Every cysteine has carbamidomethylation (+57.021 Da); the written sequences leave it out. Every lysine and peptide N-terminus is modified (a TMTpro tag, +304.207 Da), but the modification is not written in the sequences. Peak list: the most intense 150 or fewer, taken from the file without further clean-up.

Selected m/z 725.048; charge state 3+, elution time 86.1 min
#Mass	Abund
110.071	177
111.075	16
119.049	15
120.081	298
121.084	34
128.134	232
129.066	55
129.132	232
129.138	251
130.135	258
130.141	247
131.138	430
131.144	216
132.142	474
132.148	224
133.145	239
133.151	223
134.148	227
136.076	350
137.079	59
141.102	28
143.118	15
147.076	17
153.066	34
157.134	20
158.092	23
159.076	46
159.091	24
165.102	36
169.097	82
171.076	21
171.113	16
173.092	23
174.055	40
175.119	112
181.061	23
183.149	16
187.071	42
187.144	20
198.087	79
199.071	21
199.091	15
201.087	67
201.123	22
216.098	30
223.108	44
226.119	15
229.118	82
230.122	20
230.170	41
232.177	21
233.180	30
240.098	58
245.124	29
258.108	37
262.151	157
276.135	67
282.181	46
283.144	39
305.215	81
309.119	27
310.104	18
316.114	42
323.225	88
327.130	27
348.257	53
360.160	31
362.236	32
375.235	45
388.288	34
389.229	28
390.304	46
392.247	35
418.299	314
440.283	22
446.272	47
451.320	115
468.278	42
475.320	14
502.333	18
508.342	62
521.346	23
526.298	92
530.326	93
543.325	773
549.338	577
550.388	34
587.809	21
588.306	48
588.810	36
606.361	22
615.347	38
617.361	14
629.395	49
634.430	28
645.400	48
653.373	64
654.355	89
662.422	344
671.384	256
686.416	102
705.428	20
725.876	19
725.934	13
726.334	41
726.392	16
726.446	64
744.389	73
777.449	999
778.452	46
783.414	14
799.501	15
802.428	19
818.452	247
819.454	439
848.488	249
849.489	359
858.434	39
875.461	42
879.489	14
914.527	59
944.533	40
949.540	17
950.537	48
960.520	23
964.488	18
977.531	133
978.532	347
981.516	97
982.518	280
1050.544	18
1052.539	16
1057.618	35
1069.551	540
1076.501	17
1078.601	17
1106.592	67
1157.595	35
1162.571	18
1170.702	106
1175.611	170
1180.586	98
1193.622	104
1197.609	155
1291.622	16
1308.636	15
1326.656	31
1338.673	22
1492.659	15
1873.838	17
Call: LMIDAEQSYFQPAISR
Assignment confidence: very high, 99%
Modifications: only the fixed ones
Chemical formula: C91[13C]7H154N22[15N]2O29S
Intensity explained: 65%
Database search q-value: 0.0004
Neutral mass: 2172.122 Da
Order not fixed by the main ion series: Q7-S8
Marked peaks: {"120.081": "imm F", "121.084": "imm F isotope", "128.134": "tag reporter", "129.132": "tag reporter", "129.138": "tag reporter", "130.135": "tag reporter", "130.141": "tag reporter", "131.138": "tag reporter", "131.144": "tag reporter", "132.142": "tag reporter", "132.148": "tag reporter", "133.145": "tag reporter", "133.151": "tag reporter", "134.148": "tag reporter", "136.076": "imm Y", "137.079": "imm Y isotope", "141.102": "int(PA-CO)", "158.092": "y1-NH3", "159.076": "int(DA-CO)", "169.097": "int(PA)", "173.092": "int(AE-CO)", "175.119": "y1", "187.071": "int(DA)", "198.087": "int(QS-H2O)", "199.091": "int(QS-H2O) isotope", "201.087": "int(AE)", "201.123": "int(IS)", "216.098": "int(QS)", "226.119": "int(QP)", "229.118": "int(ID)", "230.122": "int(ID) isotope", "240.098": "int(EQ-H2O)", "245.124": "y2-NH3", "258.108": "int(EQ)", "262.151": "y2", "276.135": "int(FQ)", "282.181": "int(PAI)", "305.215": "intact tag", "316.114": "int(DAE)", "360.160": "int(MID)", "375.235": "y3", "390.304": "a1", "418.299": "b1", "446.272": "y4", "521.346": "a2", "526.298": "y5-NH3", "543.325": "y5", "549.338": "b2", "634.430": "a3", "653.373": "y6-H2O", "654.355": "y6-NH3", "662.422": "b3", "671.384": "y6", "777.449": "b4", "778.452": "b4 isotope", "818.452": "y7", "848.488": "b5", "949.540": "a6", "964.488": "y8-NH3", "977.531": "b6", "981.516": "y8", "1050.544": "y9-H2O"}

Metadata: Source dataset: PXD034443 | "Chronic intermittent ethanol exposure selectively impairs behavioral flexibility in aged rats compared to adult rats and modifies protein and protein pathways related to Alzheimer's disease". The sample originates from Rattus norvegicus. Experimental condition: material: hippocampus; time: aged (70 weeks old at start); tmt mix: ethanol gavage and water gavage rats; fraction: 6. Protease used: trypsin. Run on Q Exactive HF.